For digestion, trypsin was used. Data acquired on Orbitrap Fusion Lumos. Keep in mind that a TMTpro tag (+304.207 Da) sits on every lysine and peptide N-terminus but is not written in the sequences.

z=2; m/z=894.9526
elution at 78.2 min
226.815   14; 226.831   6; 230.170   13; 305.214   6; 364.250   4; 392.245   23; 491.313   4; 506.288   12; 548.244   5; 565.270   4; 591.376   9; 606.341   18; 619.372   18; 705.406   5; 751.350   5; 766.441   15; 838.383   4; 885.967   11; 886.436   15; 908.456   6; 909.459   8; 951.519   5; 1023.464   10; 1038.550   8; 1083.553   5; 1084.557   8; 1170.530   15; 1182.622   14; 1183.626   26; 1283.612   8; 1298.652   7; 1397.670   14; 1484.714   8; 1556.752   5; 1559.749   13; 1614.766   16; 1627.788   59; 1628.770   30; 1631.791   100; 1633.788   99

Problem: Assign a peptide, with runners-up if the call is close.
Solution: SNLFQGSWNFER
Chance of being right: 99%
Next best: none

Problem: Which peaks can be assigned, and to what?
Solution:
- 305.21: tag ion
- 364.25: a1
- 392.25: b1
- 506.29: b2
- 548.24: y4-NH3
- 565.27: y4
- 591.38: a3
- 619.37: b3
- 751.35: y5
- 766.44: b4
- 838.38: y6
- 886.44: p-NH3 2+
- 951.52: b6
- 1023.46: y8
- 1038.55: b7
- 1170.53: y9
- 1283.61: y10

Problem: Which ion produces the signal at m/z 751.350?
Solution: The peak at m/z 751.350 is the ion y5, which here means the last 5 residues (WNFER), charge 1+.

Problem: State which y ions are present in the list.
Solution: y4, y5, y6, y8, y9 and y10.

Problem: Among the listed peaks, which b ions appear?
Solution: b1, b2, b3, b4, b6 and b7.